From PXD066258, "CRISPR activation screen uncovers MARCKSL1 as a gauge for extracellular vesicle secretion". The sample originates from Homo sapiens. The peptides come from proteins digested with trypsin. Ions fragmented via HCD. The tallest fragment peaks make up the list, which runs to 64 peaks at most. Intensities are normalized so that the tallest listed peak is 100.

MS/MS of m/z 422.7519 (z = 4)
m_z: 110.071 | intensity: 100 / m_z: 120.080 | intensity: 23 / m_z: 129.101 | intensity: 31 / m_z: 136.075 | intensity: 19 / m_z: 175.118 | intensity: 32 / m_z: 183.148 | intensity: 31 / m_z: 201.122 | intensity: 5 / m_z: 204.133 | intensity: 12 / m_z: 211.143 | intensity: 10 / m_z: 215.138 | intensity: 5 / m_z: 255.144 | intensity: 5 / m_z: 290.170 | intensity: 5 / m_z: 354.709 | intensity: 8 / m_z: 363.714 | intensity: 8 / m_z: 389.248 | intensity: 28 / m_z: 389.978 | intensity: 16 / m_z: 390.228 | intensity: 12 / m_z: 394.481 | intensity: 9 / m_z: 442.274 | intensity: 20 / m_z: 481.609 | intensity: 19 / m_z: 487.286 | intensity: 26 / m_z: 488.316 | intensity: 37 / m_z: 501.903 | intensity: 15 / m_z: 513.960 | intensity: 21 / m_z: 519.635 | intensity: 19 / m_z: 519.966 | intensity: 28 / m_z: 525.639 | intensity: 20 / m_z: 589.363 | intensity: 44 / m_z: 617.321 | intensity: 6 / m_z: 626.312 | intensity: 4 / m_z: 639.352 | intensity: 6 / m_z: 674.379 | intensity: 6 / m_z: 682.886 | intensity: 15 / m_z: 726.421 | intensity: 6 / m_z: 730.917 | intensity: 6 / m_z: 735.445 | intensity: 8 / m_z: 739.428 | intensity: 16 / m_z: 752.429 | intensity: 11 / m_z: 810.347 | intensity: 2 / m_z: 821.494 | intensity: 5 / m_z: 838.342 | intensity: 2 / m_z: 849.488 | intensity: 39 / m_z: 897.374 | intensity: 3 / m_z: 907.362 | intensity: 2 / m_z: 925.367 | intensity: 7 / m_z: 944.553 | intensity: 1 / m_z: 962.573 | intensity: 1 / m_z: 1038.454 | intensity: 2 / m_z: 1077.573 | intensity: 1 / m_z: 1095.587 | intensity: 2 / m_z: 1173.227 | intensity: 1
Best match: LPLLRPSANHTVTIR
How sure: 99%
Mods: none | Chemical formula: C75H130N24O20 | Bonds covered: 9 of 14 | Species: Homo sapiens | Order not shown by the fragments: L4-R5, P6-N9, T13-I14
Peak identities: 110.071 = imm. H, 175.118 = y1, 183.148 = a2, 201.122 = int TV, 211.143 = b2, 215.138 = int TI, 354.709 = y6-H2O++, 363.714 = y6++, 389.248 = y3, 394.481 = y14++++, 488.316 = y4, 525.639 = y14+++, 589.363 = y5, 674.379 = y12-NH3++, 682.886 = y12++, 726.421 = y6, 730.917 = y13-NH3++, 739.428 = y13++, 944.553 = b9-H2O, 962.573 = b9, 1077.573 = y10-H2O, 1095.587 = y10